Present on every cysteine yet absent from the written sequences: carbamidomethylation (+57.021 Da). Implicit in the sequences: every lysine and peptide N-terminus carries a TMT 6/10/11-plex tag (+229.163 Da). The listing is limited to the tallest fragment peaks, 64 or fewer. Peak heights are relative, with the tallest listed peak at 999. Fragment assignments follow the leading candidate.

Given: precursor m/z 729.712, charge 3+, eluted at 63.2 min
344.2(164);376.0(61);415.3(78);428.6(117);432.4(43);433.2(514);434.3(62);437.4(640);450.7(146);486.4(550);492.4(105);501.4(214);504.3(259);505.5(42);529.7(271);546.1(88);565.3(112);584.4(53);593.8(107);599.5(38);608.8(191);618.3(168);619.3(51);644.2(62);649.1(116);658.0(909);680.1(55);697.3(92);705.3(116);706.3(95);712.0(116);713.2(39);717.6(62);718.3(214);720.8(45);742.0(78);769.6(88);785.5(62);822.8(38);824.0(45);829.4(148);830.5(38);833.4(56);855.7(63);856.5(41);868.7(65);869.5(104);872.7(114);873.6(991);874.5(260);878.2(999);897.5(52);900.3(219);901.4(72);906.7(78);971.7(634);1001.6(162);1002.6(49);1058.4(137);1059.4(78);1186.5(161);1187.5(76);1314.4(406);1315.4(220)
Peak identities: 433.2 [y2 +GK], 504.3 [y3 +A], 618.3 [y4 +N], 705.3 [y5 +S], 873.6 [y7 +PA], 437.4 [y7++], 1001.6 [y8 +Q], 501.4 [y8++], 565.3 [y9++ +Q], 608.8 [y10++ +S], 644.2 [y11++ +A], 680.1 [y12++ +A], 344.2 [b1 +N], 546.1 [b3 +SD], 829.4 [b5 +PW], 900.3 [b6 +A], 450.7 [b6++], 971.7 [b7 +A], 1058.4 [b8 +S], 529.7 [b8++], 1186.5 [b9 +Q], 593.8 [b9++], 1314.4 [b10 +Q], 658.0 [b10++], 742.0 [b12++ +PA], 785.5 [b13++ +S], 878.2 [b15++ +NA], 492.4 [y8-H2O++], 697.3 [b11-H2O++], 833.4 [b14-H2O++], 897.5 [b16-H2O++], 486.4 [y3-H2O or b7++], 434.3 [y2 isotope], 505.5 [y3 isotope], 619.3 [y4 isotope], 830.5 [b5 isotope], 874.5 [y7 isotope], 901.4 [b6 isotope], 1002.6 [y8 isotope], 1059.4 [b8 isotope], 1187.5 [b9 isotope], 1315.4 [b10 isotope]
First choice: NSDPWAASQQPASNAGK
Reliability: high, 99%
Modified residues: only the fixed ones | Elemental formula: C88[13C]8H149N25[15N]2O31 | Intensity explained: 85% | Cleavages seen: 12 of 16 | Species: Mus musculus | Observed mass: 2186.114 Da | Order not shown by the fragments: S2-D3, P4-W5, P11-A12, G16-K17

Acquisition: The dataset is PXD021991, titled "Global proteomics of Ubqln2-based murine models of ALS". Species in the dataset: Homo sapiens and Mus musculus. Sample details: material: hippocampus; tmt channels: Ubqln2 knockout and wild type littermates mixed; method: TMT10-plex SPS-MS3, Orbitrap Fusion; fraction: 3. The enzyme used for digestion was trypsin. MS2 fragmentation method: CID. MS2 resolution: low (0.5 m/z tolerance).